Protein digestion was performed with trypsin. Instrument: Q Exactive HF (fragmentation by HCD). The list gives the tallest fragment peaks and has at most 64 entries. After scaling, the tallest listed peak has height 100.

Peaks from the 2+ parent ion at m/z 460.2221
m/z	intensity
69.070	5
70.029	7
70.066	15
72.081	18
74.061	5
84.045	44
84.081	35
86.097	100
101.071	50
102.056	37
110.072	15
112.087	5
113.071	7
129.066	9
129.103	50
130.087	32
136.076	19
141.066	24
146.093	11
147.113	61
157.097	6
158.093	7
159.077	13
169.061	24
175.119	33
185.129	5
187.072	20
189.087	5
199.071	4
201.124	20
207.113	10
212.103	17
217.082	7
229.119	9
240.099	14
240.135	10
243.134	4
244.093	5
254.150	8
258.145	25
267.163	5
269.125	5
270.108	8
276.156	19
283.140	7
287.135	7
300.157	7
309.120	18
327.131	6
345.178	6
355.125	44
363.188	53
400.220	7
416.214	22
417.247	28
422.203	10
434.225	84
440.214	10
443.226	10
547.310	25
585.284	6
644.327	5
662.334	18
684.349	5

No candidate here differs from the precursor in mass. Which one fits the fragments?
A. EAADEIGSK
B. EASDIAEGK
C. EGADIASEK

C, sequence EGADIASEK. Matches among the b and y ions: 1 for A, 1 for B and 7 for C.

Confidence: 0.99
Assigned peaks: {"immonium L/I": 86.097, "y4": 434.225, "y1": 147.113, "y3": 363.188, "int. GA-CO": 101.071, "y1-H2O": 129.103, "b4-H2O": 355.125, "immonium E-H2O": 84.045, "a1": 102.056, "immonium K-NH3": 84.081, "y1-NH3": 130.087, "y5": 547.310, "y2-H2O": 258.145, "b2-H2O": 169.061, "y4-H2O": 416.214, "int. DI-CO": 201.124, "b2": 187.072, "y2": 276.156, "y6": 662.334, "b3-H2O": 240.099, "a2": 159.077, "int. GA": 129.066, "int. DI": 229.119, "int. ADI": 300.157, "int. SE": 217.082, "y3-H2O": 345.178, "int. GAD": 244.093, "y6-H2O": 644.327, "int. IA": 185.129, "int. SE-CO": 189.087, "int. SE-H2O": 199.071}